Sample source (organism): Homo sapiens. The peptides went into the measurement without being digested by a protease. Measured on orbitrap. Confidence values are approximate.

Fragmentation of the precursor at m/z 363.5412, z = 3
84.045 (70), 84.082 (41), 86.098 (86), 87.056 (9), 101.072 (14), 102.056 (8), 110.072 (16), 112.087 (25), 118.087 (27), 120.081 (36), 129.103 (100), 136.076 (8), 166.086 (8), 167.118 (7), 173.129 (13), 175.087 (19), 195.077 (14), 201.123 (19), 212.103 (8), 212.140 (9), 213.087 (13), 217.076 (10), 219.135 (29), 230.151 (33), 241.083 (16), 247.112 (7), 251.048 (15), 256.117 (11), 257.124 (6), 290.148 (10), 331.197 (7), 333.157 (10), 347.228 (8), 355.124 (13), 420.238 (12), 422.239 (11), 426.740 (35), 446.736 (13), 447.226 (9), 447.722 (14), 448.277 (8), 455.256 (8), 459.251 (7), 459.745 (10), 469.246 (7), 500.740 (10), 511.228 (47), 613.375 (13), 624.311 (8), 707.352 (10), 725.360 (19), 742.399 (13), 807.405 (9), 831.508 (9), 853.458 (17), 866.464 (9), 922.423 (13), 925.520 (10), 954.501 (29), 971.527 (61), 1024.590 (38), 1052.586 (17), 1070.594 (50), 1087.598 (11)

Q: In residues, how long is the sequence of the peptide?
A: Residue count: 9.

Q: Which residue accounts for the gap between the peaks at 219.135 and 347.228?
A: The difference is 128.093, which corresponds to lysine (K), residue mass 128.095.

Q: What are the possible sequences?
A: {"QENRITKTV": "99%"}

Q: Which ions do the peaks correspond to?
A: imm L/I at 86.098; imm E-H2O at 84.045; b8 at 971.527; b4-NH3 at 511.228; imm K-NH3 at 84.082; b7-H2O^2 at 426.740; y2 at 219.135; b8-NH3 at 954.501; y1 at 118.087; imm R-NH3 at 112.087; b6-NH3 at 725.360; y2-H2O at 201.123; b7-NH3 at 853.458; b2-NH3 at 241.083; a1 at 101.072; b3-NH3 at 355.124; b4-NH3^2 at 256.117; imm N at 87.056; y7 at 831.508; y4 at 448.277; imm E at 102.056; y3 at 347.228; b5-NH3 at 624.311; TKT internal at 331.197

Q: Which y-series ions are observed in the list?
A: y1, y2, y3, y4 and y7.

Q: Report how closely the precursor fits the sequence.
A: The m/z should be 363.5401 in theory, so the error is +2.9 ppm.

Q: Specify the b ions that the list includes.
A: b8.

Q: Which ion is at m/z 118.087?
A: The peak at m/z 118.087 belongs to y1, i.e. the last residue (V), charge 1+.